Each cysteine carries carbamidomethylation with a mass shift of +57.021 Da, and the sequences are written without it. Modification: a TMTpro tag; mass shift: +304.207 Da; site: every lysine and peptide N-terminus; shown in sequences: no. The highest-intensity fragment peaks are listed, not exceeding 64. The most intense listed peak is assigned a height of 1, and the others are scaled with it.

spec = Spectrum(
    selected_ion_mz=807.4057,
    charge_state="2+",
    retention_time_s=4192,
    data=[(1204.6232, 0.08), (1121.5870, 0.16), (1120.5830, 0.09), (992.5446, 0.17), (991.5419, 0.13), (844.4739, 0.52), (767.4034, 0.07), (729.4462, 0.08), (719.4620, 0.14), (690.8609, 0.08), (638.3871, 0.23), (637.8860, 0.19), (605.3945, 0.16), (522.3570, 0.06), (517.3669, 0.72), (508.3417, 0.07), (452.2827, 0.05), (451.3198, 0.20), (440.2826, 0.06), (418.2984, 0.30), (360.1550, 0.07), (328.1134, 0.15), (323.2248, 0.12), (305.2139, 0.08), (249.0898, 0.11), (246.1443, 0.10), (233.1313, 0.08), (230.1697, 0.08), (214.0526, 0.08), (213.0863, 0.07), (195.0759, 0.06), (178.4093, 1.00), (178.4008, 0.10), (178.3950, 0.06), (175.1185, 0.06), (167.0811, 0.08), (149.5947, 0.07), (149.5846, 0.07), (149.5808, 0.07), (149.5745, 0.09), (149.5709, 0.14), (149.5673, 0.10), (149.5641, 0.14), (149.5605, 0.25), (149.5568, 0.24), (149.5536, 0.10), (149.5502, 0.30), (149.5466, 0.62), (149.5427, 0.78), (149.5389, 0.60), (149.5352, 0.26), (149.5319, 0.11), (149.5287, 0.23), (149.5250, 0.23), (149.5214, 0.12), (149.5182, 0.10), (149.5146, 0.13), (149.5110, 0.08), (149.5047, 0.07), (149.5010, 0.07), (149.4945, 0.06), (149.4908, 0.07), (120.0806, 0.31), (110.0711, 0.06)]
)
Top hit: IVPDDFETM(ox)LN
P(correct): 99%
PTMs: oxidation on M9
Theoretical neutral mass: 1612.7979 Da
Precursor error: -0.7 ppm
Bond coverage: 7 of 10
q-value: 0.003
Protein match: Eukaryotic translation initiation factor 3 subunit F (EIF3F, O00303)
Position in protein: 318-328
Protein's organism: Homo sapiens
Measured neutral mass: 1612.797 Da
Cleavage: one end was not made by the enzyme
Assignments:
- 120.0806: immonium F
- 246.1443: y2
- 305.2139: intact tag
- 418.2984: b1
- 517.3669: b2
- 729.4462: b4
- 844.4739: b5
- 991.5419: b6
- 1120.5830: b7

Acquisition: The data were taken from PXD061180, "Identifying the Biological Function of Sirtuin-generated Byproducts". Sample: Homo sapiens. Conditions of this sample: strain: HCT116; material: cell lysate; extract: soluble fraction after 48-58 °C heat gradient; multiplexed treatments: water control, O-acetyl-ADP-ribose, ADP-ribose, nicotinamide, NAD, AMP (1 mM each). Enzyme used for proteolysis: trypsin. Precursors were fragmented using HCD; instrument: Orbitrap Fusion Lumos.